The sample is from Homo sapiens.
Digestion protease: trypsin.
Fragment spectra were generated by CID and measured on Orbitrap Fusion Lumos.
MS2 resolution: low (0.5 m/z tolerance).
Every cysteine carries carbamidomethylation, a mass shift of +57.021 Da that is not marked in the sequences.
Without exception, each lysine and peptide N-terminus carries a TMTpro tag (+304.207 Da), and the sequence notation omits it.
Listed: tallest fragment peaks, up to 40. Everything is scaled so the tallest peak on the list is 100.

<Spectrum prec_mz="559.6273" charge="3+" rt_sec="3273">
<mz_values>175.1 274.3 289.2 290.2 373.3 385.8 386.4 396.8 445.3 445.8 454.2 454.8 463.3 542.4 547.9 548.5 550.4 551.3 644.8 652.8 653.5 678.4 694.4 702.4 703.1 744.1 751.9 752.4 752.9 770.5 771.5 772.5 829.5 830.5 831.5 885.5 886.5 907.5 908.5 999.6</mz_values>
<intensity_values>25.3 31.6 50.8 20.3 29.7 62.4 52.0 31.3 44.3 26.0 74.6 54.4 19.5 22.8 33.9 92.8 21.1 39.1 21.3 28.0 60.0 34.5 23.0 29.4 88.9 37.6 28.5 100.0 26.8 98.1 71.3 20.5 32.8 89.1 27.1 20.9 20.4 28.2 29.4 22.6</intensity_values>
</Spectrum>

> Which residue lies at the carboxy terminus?
Arginine [R].

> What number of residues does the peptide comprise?
It has 12 residues.

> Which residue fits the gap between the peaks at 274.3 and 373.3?
The observed gap, 99.0, agrees with the residue mass of valine (V), 99.1.

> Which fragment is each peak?
175.1	y1
274.3	y2
373.3	y3
770.5	y6
385.8	y6++
885.5	y7
999.6	y8
463.3	b2
550.4	b3
678.4	b4
907.5	b6
454.2	b6++
652.8	b9++
702.4	b10++
751.9	b11++
542.4	y4-NH3
445.3	b2-H2O or b6-H2O++

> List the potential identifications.
GTSQNDPNWVVR - high

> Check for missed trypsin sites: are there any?
Missed cleavages: none.

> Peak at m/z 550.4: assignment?
The signal at m/z 550.4 corresponds to b3, namely the first 3 residues (GTS), charge 1+.

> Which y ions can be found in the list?
y1, y2, y3, y6, y7 and y8.

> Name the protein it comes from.
Thrombospondin-1 (THBS1, P07996), residues 969 to 980.